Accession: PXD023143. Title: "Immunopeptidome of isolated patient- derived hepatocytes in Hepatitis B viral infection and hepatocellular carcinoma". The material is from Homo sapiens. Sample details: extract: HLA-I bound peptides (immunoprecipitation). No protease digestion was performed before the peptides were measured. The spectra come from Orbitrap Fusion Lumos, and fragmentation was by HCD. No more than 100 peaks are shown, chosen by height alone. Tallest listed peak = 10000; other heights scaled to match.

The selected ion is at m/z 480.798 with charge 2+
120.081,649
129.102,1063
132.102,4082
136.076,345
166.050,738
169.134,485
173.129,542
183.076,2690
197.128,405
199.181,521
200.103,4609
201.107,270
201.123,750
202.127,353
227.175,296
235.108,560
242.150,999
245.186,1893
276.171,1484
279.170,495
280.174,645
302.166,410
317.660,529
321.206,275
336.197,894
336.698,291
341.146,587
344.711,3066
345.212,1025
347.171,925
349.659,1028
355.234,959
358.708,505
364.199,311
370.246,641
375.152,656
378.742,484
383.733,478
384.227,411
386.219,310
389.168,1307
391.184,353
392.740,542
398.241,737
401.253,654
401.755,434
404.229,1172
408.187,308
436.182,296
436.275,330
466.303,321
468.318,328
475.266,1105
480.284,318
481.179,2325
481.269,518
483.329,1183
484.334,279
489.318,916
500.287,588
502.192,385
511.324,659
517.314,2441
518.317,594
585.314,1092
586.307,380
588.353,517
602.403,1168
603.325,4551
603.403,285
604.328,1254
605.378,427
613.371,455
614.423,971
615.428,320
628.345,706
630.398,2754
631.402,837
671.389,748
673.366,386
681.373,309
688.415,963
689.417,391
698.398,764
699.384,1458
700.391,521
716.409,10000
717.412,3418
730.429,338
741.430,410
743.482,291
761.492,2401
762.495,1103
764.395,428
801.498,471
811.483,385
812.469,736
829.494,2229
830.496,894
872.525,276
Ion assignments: 132.102 (y1 +I) | 245.186 (y2 +L) | 614.423 (y5 +KQL) | 761.492 (y6 +F) | 200.103 (b2 +AQ) | 347.171 (b3 +F) | 475.266 (b4 +K) | 603.325 (b5 +Q) | 302.166 (b5++) | 716.409 (b6 +L) | 358.708 (b6++) | 829.494 (b7 +L) | 227.175 (y2-H2O) | 468.318 (y4-H2O) | 872.525 (y7-NH3) | 183.076 (b2-NH3) | 585.314 (b5-H2O) | 698.398 (b6-H2O) | 699.384 (b6-NH3) | 811.483 (b7-H2O) | 812.469 (b7-NH3) | 688.415 (a6) | 801.498 (a7) | 242.150 (internal-QL) | 276.171 (internal-FK) | 355.234 (internal-QLL) | 370.246 (internal-KQL) | 404.229 (internal-QFK) | 483.329 (internal-KQLL) | 517.314 (internal-FKQL) | 120.081 (immonium F) | 201.107 (b2 13C) | 484.334 (internal-KQLL 13C) | 518.317 (internal-FKQL 13C) | 604.328 (b5 13C) | 615.428 (y5 13C) | 689.417 (a6 13C) | 700.391 (b6-NH3 13C) | 717.412 (b6 13C) | 762.495 (y6 13C) | 830.496 (b7 13C)
What it could be:
- AQFKQLLI [99%]
Modifications: none
Chemical formula: C46H77N11O11
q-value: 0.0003
Protein match: Ribonuclease P protein subunit p14 (RPP14, O95059)
Residues the ladder does not order: A1-Q2